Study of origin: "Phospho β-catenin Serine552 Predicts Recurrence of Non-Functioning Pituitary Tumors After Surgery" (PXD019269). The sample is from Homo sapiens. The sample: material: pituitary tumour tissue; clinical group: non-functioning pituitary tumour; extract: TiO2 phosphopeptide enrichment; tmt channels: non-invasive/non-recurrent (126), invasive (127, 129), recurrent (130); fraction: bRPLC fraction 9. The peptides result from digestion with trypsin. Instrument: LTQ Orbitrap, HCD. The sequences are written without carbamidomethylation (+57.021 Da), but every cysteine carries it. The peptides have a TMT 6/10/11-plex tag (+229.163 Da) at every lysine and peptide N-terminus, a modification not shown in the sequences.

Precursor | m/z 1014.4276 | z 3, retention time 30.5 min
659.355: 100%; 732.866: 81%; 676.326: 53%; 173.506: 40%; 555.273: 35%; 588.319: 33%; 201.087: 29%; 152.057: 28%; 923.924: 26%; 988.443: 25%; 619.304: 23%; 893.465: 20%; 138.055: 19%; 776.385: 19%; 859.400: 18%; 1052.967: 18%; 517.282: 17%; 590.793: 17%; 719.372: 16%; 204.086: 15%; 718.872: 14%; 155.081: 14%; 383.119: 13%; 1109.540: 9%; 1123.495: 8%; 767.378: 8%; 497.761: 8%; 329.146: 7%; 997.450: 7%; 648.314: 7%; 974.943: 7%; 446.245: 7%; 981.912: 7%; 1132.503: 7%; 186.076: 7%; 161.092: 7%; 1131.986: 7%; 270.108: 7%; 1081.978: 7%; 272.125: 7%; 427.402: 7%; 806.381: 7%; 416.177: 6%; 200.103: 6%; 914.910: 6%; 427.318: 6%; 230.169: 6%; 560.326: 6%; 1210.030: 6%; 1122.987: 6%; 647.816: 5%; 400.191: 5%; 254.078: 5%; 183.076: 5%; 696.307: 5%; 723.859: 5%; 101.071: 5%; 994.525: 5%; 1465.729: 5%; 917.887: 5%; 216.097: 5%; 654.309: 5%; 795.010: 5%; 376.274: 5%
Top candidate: SEAAAPHTDAGGGLSS[Phospho]DEEEGTSSQAEAA (confidence 55%); else SEAAAPHTDAGGGLS[Phospho]SDEEEGTSSQAEAA (confidence 35%)
The fragments leave the site open.
Protein: DNA repair protein complementing XP-C cells (XPC, Q01831) | Position in protein: 869-897 | Species: Homo sapiens | Precursor neutral mass: 3040.261 Da
Matched peaks, taking the likeliest candidate: imm(Q) (101.07), y2 (161.09), int EA-H2O (183.08), int QA (200.10), int EA (201.09), int SQ (216.10), intact tag (230.17), y3-H2O (272.13), int QAE (329.15), int SQAE (416.18), b2 (446.25), b8²⁺ (497.76), b3 (517.28), b9²⁺ (555.27), a4 (560.33), b4 (588.32), b10²⁺ (590.79), b11²⁺ (619.30), b12²⁺ (647.82), b12²⁺+i (648.31), b5 (659.36), b13²⁺ (676.33), b14-H2O²⁺ (723.86), b14²⁺ (732.87), b15-H2O²⁺ (767.38), b15²⁺ (776.39), b7 (893.47), b18²⁺ (981.91), b19-H3PO4²⁺ (997.45), b9 (1109.54)